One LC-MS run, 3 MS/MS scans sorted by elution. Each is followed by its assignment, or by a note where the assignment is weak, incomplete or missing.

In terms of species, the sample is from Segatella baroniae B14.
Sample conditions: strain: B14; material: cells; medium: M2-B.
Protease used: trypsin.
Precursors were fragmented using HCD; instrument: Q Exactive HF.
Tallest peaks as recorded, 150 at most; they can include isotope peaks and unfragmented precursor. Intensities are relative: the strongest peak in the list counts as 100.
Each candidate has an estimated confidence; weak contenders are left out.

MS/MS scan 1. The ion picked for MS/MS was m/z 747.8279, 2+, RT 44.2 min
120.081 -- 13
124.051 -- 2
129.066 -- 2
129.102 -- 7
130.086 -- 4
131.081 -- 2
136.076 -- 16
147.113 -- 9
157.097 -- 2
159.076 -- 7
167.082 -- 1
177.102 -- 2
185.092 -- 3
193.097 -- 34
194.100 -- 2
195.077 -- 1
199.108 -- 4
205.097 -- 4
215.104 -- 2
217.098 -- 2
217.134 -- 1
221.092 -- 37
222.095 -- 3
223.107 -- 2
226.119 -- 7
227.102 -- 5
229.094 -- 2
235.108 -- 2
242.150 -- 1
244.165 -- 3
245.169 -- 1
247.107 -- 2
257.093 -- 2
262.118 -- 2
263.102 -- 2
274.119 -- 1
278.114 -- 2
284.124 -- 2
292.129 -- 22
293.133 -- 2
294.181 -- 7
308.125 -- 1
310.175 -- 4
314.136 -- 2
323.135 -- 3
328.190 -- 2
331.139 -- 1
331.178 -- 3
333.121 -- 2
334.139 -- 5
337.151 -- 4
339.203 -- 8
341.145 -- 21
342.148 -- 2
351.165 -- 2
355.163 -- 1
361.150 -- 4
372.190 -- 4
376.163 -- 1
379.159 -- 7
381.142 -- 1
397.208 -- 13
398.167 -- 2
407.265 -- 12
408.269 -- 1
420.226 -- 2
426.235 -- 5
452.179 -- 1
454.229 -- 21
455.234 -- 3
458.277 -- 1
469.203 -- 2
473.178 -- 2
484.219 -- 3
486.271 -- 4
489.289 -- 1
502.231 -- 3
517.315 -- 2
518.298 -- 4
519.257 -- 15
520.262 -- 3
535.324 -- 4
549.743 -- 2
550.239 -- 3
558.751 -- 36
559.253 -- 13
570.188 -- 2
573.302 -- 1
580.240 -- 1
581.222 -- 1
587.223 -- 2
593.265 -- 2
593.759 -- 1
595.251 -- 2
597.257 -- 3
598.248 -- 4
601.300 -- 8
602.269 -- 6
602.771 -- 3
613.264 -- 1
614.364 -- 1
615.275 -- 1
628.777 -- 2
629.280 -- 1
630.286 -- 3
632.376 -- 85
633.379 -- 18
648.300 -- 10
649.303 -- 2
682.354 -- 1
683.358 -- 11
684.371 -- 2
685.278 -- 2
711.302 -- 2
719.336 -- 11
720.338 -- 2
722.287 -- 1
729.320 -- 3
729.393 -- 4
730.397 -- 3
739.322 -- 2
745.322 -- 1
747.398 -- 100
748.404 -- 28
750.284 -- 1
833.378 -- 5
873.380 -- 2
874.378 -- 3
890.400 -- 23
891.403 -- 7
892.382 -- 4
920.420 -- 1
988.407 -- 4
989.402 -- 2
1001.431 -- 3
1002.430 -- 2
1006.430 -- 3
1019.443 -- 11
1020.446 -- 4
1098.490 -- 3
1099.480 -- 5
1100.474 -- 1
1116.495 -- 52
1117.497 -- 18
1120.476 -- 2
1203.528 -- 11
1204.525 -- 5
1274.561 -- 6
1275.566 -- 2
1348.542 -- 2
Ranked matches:
1. GYASPEGNAEFN[-17.0265]QK | 45%
2. GYASPEGNAEFNQ[-17.0265]K | 30%
The site of the modification is ambiguous.
Peaks accounted for for the leading candidate: 1116.495 -> y10+ | 221.092 -> b2+ | 558.751 -> y10++ | 193.097 -> a2+ | 890.400 -> y8+ | 292.129 -> b3+ | 1117.497 -> y10+ 13C | 136.076 -> Y immonium | 519.257 -> y4+ | 120.081 -> F immonium | 559.253 -> y10++ 13C | 1203.528 -> y11+ | 1019.443 -> y9+ | 719.336 -> y6+ | 648.300 -> y5+ | 147.113 -> y1+ | 129.102 -> y1-H2O+ | 159.076 -> int. AS | 891.403 -> y8+ 13C | 379.159 -> b4+ | 602.269 -> y11++ | 1274.561 -> y12+ | 227.102 -> int. PE | 833.378 -> y7+ | 1204.525 -> y11+ 13C | 372.190 -> y3+ | 130.086 -> y1-NH3+ | 361.150 -> b4-H2O+ | 1020.446 -> y9+ 13C | 598.248 -> int. PEGNAE | 199.108 -> int. PE-CO | 502.231 -> y4-NH3+ | 1098.490 -> y10-H2O+ | 630.286 -> y5-H2O+ | 520.262 -> y4+ 13C | 550.239 -> y10-NH3++ | 1001.431 -> y9-H2O+ | 222.095 -> b2+ 13C | 185.092 -> int. SP | 602.771 -> y11++ 13C | 873.380 -> y8-NH3+ | 235.108 -> int. YA | 351.165 -> a4+ | 549.743 -> y10-H2O++ | 469.203 -> int. PEGNA | 157.097 -> int. SP-CO | 293.133 -> b3+ 13C | 628.777 -> y12-H2O++ | 649.303 -> y5+ 13C | 284.124 -> int. PEG | 398.167 -> int. PEGN | 194.100 -> a2+ 13C | 1275.566 -> y12+ 13C | 720.338 -> y6+ 13C | 739.322 -> precursor-NH3++ | 314.136 -> int. SPE | 131.081 -> int. AS-CO | 1002.430 -> y9-H2O+ 13C | 1348.542 -> b13+ | 593.265 -> y11-H2O++ | 593.759 -> y11-NH3++ | 274.119 -> b3-H2O+ | 355.163 -> y3-NH3+ | 629.280 -> y12-H2O++ 13C | 167.082 -> int. SP-H2O

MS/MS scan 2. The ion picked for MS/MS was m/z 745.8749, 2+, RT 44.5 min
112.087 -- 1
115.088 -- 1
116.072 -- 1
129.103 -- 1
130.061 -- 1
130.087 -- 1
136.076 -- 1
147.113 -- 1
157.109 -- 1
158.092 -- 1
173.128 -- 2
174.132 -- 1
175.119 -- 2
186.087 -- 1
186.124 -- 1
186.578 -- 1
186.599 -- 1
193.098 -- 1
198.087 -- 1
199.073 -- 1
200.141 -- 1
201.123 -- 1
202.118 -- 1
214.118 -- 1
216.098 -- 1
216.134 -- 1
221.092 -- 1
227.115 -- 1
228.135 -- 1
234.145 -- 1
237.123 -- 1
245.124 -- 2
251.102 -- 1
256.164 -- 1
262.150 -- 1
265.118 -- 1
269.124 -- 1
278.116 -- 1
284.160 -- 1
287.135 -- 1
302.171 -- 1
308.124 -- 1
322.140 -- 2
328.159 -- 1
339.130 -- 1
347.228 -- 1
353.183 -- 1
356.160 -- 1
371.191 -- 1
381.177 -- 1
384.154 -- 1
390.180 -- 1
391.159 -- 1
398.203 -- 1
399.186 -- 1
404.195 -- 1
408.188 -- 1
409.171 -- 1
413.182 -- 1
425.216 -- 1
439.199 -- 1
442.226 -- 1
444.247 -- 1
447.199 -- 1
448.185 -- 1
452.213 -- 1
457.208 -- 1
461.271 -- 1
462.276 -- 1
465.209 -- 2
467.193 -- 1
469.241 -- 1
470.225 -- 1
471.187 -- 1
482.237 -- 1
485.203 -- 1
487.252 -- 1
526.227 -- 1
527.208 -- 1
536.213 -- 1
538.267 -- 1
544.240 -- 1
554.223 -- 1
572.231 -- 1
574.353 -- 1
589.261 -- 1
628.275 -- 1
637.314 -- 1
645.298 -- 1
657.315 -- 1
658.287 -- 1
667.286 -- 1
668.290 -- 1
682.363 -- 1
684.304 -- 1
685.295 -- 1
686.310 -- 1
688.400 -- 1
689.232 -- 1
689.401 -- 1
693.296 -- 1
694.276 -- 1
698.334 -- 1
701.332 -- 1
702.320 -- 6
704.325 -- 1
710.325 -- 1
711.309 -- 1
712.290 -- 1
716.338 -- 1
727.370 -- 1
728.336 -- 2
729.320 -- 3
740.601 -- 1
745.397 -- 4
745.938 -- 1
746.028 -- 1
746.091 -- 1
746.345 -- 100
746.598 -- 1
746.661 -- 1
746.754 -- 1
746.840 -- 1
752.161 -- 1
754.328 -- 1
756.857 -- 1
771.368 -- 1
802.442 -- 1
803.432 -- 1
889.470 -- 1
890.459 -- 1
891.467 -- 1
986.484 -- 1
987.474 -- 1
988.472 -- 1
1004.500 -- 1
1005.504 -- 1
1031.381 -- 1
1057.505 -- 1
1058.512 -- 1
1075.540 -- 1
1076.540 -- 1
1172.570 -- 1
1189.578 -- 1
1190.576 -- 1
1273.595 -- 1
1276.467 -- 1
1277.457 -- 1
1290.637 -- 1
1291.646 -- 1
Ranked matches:
1. SLTNANSN[+0.9840]NINISK | 85%
2. SLTNAN[+0.9840]SNNINISK | 5%
The site of the modification is ambiguous.
Mods: deamidation on N8 | Source protein: OmpA family protein (PBR_0350, D8DY01) | Location: 79-92 | Stretches of unproven order: S1-L2
Peaks accounted for for the leading candidate: 173.128 -> a2+ | 457.208 -> int. N[+0.9840]NIN | 1004.500 -> y9+ | 234.145 -> y2+ | 201.123 -> b2+ | 461.271 -> y4+ | 1075.540 -> y10+ | 890.459 -> y8+ | 1005.504 -> y9+ 13C | 1189.578 -> y11+ | 487.252 -> b5+ | 302.171 -> b3+ | 347.228 -> y3+ | 287.135 -> int. TNA | 803.432 -> y7+ | 688.400 -> y6+ | 1076.540 -> y10+ 13C | 1290.637 -> y12+ | 574.353 -> y5+ | 129.103 -> y1-H2O+ | 987.474 -> y9-NH3+ | 147.113 -> y1+ | 284.160 -> b3-H2O+ | 398.203 -> b4-H2O+ | 1190.576 -> y11+ 13C | 891.467 -> y8+ 13C | 1273.595 -> y12-NH3+ | 399.186 -> b4-NH3+ | 470.225 -> b5-NH3+ | 216.134 -> y2-H2O+ | 462.276 -> y4+ 13C | 1291.646 -> y12+ 13C | 444.247 -> y4-NH3+ | 469.241 -> b5-H2O+ | 1058.512 -> y10-NH3+ | 174.132 -> a2+ 13C | 538.267 -> y10++ | 130.087 -> y1-NH3+ | 689.401 -> y6+ 13C | 988.472 -> y9-NH3+ 13C | 986.484 -> y9-H2O+ | 269.124 -> int. TNA-H2O

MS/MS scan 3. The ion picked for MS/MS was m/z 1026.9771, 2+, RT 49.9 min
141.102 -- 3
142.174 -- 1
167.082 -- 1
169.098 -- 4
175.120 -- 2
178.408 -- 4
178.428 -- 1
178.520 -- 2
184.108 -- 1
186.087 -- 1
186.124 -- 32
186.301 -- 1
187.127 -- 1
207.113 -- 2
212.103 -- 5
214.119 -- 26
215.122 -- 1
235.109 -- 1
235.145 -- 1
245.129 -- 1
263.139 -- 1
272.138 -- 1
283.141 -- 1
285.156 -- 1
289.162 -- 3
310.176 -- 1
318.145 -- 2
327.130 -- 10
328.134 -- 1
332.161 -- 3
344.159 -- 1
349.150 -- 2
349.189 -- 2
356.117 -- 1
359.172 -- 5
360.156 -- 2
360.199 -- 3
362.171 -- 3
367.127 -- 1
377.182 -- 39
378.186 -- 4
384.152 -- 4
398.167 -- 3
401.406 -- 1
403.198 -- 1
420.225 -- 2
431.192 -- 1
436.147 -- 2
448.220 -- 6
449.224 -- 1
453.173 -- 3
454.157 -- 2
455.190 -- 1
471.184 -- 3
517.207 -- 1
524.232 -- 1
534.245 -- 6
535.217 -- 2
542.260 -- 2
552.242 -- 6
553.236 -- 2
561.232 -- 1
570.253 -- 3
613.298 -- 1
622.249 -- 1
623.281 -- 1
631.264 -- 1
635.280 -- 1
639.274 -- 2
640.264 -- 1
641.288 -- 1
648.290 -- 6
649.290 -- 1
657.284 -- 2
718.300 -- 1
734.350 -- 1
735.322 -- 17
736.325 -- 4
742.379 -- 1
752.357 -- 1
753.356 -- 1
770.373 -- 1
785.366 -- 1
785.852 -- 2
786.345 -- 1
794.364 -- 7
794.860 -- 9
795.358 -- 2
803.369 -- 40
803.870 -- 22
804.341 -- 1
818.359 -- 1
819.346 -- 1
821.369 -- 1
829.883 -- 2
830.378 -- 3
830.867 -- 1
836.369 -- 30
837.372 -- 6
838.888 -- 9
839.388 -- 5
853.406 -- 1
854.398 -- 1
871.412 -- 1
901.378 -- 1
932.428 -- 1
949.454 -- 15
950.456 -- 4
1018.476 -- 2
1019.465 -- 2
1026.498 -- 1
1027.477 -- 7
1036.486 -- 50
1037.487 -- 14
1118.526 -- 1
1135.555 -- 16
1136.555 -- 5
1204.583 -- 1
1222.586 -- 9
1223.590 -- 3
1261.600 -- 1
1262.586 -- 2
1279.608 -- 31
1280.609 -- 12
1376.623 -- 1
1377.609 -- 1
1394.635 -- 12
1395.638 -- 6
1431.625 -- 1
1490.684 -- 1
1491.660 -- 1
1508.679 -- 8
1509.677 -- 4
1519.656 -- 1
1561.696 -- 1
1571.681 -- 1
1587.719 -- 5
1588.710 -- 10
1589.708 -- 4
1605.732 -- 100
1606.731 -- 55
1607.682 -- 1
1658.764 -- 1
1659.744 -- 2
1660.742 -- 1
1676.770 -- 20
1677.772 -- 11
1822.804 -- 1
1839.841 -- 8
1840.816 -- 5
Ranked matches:
1. NVYAPNDGSVSLTSNC[+71.0371]ANR | 90%
Mods: propionamide on C16 | Source protein: Putative lipoprotein (PBR_1848, D8DUU5) | Location: 212-230 | Stretches of unproven order: N1-V2
Peaks accounted for: 1605.732 -> y15+ | 1606.731 -> y15+ 13C | 1036.486 -> y9+ | 803.369 -> y15++ | 377.182 -> b3+ | 186.124 -> a2+ | 1279.608 -> y12+ | 836.369 -> y7+ | 214.119 -> b2+ | 803.870 -> y15++ 13C | 1676.770 -> y16+ | 735.322 -> y6+ | 1135.555 -> y10+ | 949.454 -> y8+ | 1037.487 -> y9+ 13C | 1394.635 -> y13+ | 1280.609 -> y12+ 13C | 1677.772 -> y16+ 13C | 327.130 -> int. PND | 1588.710 -> y15-NH3+ | 1222.586 -> y11+ | 794.860 -> y15-NH3++ | 838.888 -> y16++ | 1839.841 -> y17+ | 1508.679 -> y14+ | 794.364 -> y15-H2O++ | 448.220 -> b4+ | 837.372 -> y7+ 13C | 534.245 -> y4+ | 648.290 -> y5+ | 1395.638 -> y13+ 13C | 1136.555 -> y10+ 13C | 839.388 -> y16++ 13C | 212.103 -> int. PN | 1587.719 -> y15-H2O+ | 359.172 -> b3-H2O+ | 378.186 -> b3+ 13C | 1509.677 -> y14+ 13C | 384.152 -> int. PNDG | 950.456 -> y8+ 13C | 169.098 -> int. AP | 736.325 -> y6+ 13C | 1589.708 -> y15-NH3+ 13C | 471.184 -> int. PNDGS | 141.102 -> int. AP-CO | 1223.590 -> y11+ 13C | 570.253 -> int. PNDGSV | 360.199 -> y3+ | 289.162 -> y2+ | 332.161 -> int. YAP | 830.378 -> y16-NH3++ | 398.167 -> int. APND | 795.358 -> y15-NH3++ 13C | 1019.465 -> y9-NH3+ | 175.120 -> y1+ | 1659.744 -> y16-NH3+ | 360.156 -> b3-NH3+ | 829.883 -> y16-H2O++ | 420.225 -> a4+ | 1262.586 -> y12-NH3+ | 207.113 -> int. YA-CO | 349.189 -> a3+ | 1491.660 -> y14-NH3+ | 819.346 -> y7-NH3+ | 718.300 -> y6-NH3+ | 187.127 -> a2+ 13C | 431.192 -> b4-NH3+ | 1261.600 -> y12-H2O+ | 263.139 -> int. VY | 184.108 -> int. PN-CO | 1658.764 -> y16-H2O+ | 272.138 -> y2-NH3+ | 215.122 -> b2+ 13C | 235.109 -> int. YA | 1377.609 -> y13-NH3+ | 649.290 -> y5+ 13C | 818.359 -> y7-H2O+ | 186.087 -> int. AN | 1822.804 -> y17-NH3+ | 449.224 -> b4+ 13C | 1376.623 -> y13-H2O+ | 1118.526 -> y10-NH3+ | 1660.742 -> y16-NH3+ 13C | 235.145 -> int. VY-CO | 901.378 -> b9-NH3+ | 932.428 -> y8-NH3+ | 328.134 -> int. PND 13C | 283.141 -> int. APN | 631.264 -> y5-NH3+ | 1204.583 -> y11-H2O+